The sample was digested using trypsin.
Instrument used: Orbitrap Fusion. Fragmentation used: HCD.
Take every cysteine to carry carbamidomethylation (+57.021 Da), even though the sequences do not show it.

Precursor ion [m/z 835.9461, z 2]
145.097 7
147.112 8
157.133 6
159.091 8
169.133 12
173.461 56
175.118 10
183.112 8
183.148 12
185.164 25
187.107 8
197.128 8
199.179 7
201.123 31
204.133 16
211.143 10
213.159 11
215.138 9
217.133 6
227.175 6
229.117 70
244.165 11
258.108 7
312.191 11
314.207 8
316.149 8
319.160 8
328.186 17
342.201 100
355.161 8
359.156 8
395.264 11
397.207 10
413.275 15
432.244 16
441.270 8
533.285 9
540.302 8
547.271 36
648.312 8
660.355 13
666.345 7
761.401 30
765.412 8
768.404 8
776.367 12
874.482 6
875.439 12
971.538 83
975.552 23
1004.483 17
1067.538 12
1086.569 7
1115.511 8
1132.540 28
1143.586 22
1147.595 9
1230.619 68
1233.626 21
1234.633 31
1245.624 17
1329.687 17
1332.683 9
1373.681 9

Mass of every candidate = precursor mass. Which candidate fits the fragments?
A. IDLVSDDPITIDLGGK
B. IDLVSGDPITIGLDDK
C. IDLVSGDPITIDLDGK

Option C, IDLVSGDPITIDLDGK. A count of matched b and y ions gives 8 for A, 13 for B and 16 for C.

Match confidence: firm
Interpreted peaks: 147.112 -> y1 | 204.133 -> y2 | 319.160 -> y3 | 432.244 -> y4 | 547.271 -> y5 | 660.355 -> y6 | 761.401 -> y7 | 874.482 -> y8 | 971.538 -> y9 | 1086.569 -> y10 | 1143.586 -> y11 | 1230.619 -> y12 | 1329.687 -> y13 | 229.117 -> b2 | 342.201 -> b3 | 441.270 -> b4 | 187.107 -> y2-NH3 | 201.123 -> a2 | 314.207 -> a3 | 413.275 -> a4 | 183.148 -> internal-PI-CO | 185.164 -> internal-LV-CO | 197.128 -> internal-IT-H2O | 211.143 -> internal-PI | 213.159 -> internal-LV | 215.138 -> internal-IT | 312.191 -> internal-PIT | 328.186 -> internal-DLV | 359.156 -> internal-VSGD | 540.302 -> internal-PITID